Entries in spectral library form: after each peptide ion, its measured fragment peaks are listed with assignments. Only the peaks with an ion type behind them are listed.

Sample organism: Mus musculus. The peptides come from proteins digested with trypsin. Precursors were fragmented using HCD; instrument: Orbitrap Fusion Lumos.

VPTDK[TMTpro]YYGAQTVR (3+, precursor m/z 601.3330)
631.3528 = 999 y6; 794.4168 = 875 y7; 803.4326 = 697 y11²⁺; 957.4801 = 537 y8; 752.9080 = 305 y10²⁺;
695.3949 = 259 y9²⁺; 851.9597 = 257 y12²⁺; 136.0758 = 239 Imm-Y; 314.1349 = 227 int(PTD); 175.1191 = 210 y1;
305.2149 = 175 intact tag; 649.3843 = 170 int(TDK[TMTpro]); 169.1333 = 153 a2; 171.1131 = 141 int(PT-CO); 199.1077 = 120 int(PT);
197.1286 = 106 b2; 568.3091 = 89 y12³⁺; 574.3320 = 80 y5; 503.2948 = 76 y4; 548.3383 = 69 int(DK[TMTpro]);
296.1247 = 68 int(PTD-H2O); 812.4508 = 68 int(TDK[TMTpro]Y); 596.3740 = 64 int(K[TMTpro]Y); 423.2563 = 64 b5²⁺; 375.2359 = 55 y3;
746.4380 = 53 int(PTDK[TMTpro]); 274.1878 = 39 y2; 358.2089 = 39 y3-NH3; 711.3973 = 39 int(DK[TMTpro]Y); 413.2039 = 32 b4
Est. probability: 99%